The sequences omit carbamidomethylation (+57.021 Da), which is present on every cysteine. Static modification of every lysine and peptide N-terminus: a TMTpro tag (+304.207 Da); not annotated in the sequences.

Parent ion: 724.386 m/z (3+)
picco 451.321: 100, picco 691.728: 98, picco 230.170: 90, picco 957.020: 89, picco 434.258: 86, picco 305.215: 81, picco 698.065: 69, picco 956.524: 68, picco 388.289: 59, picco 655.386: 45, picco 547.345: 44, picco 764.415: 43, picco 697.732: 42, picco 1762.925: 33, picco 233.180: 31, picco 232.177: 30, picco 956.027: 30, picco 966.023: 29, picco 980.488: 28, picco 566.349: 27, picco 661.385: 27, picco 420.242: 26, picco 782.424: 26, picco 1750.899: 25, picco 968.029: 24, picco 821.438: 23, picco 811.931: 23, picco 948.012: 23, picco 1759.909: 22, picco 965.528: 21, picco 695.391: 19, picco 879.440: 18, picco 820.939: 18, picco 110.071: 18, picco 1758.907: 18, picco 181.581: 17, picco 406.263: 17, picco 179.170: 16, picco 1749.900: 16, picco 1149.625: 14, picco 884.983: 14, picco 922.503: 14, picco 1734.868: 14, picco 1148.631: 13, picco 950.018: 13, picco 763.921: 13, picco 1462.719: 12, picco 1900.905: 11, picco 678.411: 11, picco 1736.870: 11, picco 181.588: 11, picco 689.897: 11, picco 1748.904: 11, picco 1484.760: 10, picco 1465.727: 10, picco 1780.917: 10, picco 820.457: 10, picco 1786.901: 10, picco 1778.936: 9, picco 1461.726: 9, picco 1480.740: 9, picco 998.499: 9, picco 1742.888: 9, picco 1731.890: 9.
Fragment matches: [(451.321, "y1+"), (566.349, "y2+"), (695.391, "y3+"), (434.258, "b1+"), (547.345, "b2+"), (661.385, "b3+"), (655.386, "b6++"), (764.415, "y4-H3PO4+"), (879.440, "y5-H3PO4+"), (980.488, "y6-H3PO4+"), (763.921, "y8-H3PO4++"), (820.457, "y9-H3PO4++"), (689.897, "b7-H3PO4++"), (811.931, "b9-H3PO4++"), (406.263, "a1+"), (691.728, "parent-H3PO4+++"), (305.215, "tag ion")]
Shortlist:
1. EINKTDS[Phospho]EDK, probability 95%
Molecular formula: C71[13C]21H155N16[15N]6O34P | Calculated mass: 2170.1340 Da | Bond coverage: 7 of 9 | Residues whose order the peaks leave open: K4-D6

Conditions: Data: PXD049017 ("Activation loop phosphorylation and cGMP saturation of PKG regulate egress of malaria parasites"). Sample organism: Plasmodium falciparum 3D7. Experimental condition: strain: 3D7; material: schizonts; treatment: compound 2 for 2 h then washout for 15 min; extract: phosphopeptides (SMOAC TiO2 and Fe-NTA), high pH reversed-phase fraction; tmt mix: PKG-GFP control, pkg T695A and pkg T695E lines (rapamycin treated), 3 biological x 2 technical replicates; fraction: 4. The proteins had been digested by trypsin. The instrument in this experiment was Orbitrap Eclipse; ions were fragmented by HCD.